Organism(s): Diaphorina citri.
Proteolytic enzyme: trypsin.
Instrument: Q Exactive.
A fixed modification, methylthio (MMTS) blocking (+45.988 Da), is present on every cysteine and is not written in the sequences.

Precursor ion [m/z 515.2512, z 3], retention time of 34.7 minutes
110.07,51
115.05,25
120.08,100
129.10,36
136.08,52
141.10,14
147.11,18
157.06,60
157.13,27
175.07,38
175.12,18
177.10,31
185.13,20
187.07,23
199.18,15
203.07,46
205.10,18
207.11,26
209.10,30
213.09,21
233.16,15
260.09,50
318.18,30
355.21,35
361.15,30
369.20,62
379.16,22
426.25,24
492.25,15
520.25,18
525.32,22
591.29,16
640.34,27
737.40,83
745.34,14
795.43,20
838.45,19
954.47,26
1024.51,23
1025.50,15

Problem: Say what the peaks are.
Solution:
- y1, 147.11
- y3, 355.21
- y4, 426.25
- y5, 525.32
- y6, 640.34
- y7, 737.40
- y7^2+, 369.20
- y8, 838.45
- y10, 1024.51
- b2, 203.07
- b3, 260.09
- b5, 520.25
- b6, 591.29
- y1-H2O, 129.10
- a2, 175.07
- int. LA-CO, 157.13
- int. GF-CO, 177.10
- int. LA, 185.13
- int. AD, 187.07
- int. GF, 205.10
- int. AH, 209.10
- int. PD, 213.09
- int. GFL, 318.18
- Imm-H, 110.07
- Imm-F, 120.08

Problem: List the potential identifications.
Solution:
  SDGFLADTPDVAHAK - 99%

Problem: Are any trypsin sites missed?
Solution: Zero missed sites.